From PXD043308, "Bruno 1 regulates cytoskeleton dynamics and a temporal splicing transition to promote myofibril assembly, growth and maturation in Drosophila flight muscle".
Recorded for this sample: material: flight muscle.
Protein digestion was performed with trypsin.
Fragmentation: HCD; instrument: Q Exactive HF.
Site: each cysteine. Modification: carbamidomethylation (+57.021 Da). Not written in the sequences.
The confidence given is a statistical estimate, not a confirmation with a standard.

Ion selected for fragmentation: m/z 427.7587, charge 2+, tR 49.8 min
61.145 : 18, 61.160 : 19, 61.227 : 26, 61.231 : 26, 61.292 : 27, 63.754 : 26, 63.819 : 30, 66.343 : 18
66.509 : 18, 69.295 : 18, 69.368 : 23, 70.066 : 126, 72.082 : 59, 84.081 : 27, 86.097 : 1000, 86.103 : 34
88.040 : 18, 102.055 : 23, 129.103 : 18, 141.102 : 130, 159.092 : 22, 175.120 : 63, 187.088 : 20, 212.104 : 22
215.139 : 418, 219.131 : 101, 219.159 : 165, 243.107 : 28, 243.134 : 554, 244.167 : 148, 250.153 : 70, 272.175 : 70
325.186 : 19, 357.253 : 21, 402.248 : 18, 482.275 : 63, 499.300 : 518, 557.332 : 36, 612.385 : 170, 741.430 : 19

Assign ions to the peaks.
{"y1+ +R": 175.120, "y3+ +NI": 402.248, "y4+ +P": 499.300, "y4++": 250.153, "y5+ +I": 612.385, "y6+ +E": 741.430, "b2+ +LE": 243.134, "y4-NH3+": 482.275, "a2+": 215.139, "int(PN)": 212.104, "int(IPN)": 325.186, "P immonium": 70.066, "L/I immonium": 86.097, "E immonium": 102.055}

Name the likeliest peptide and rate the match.
LEIPNIR (high, 95%)

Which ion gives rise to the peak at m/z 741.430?
The ion y6+ accounts for m/z 741.430: the last 6 residues (EIPNIR), charge 1+.

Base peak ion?
That's L/I immonium at m/z 86.097, in other words the immonium ion of leucine or isoleucine.

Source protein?
Terribly reduced optic lobes, isoform BD (trol, A0ACD4DAU3), residues 1390 to 1396.

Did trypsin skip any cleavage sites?
No missed sites.